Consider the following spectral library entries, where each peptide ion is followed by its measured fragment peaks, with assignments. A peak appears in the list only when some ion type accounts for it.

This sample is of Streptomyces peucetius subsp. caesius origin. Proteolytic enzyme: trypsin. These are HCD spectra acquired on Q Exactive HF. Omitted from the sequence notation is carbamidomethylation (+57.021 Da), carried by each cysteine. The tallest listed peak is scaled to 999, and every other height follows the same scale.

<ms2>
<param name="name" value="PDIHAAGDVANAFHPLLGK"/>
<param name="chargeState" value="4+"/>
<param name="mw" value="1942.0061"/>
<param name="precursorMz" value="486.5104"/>
<mzs>882.5187 876.4221 777.3519 664.4133 527.3582 463.2296 435.2352 430.3041 389.1797 366.1780 326.1716 317.2200 267.6378 244.0918 235.1199 232.1187 213.0875 211.1440 204.1348 187.1081 186.1246 186.0879 183.1496 171.1131 147.1130 143.1182</mzs>
<intensities>169 183 407 185 999 539 169 160 505 166 170 463 312 234 194 546 276 416 502 212 159 286 303 384 280 739</intensities>
<annotation>"y8" "b9" "b8" "y6" "y5" "b4" "a4" "y4" "b8 2+" "internal-DIH" "b3" "y3" "b5 2+" "internal-AGD" "internal-HP" "b4 2+" "b2" "internal-PL" "y2" "y2-NH3" "y2-H2O" "internal-AN" "internal-PL-CO" "internal-VA" "y1" "internal-VA-CO"</annotation>
</ms2>
Assignment confidence: 99%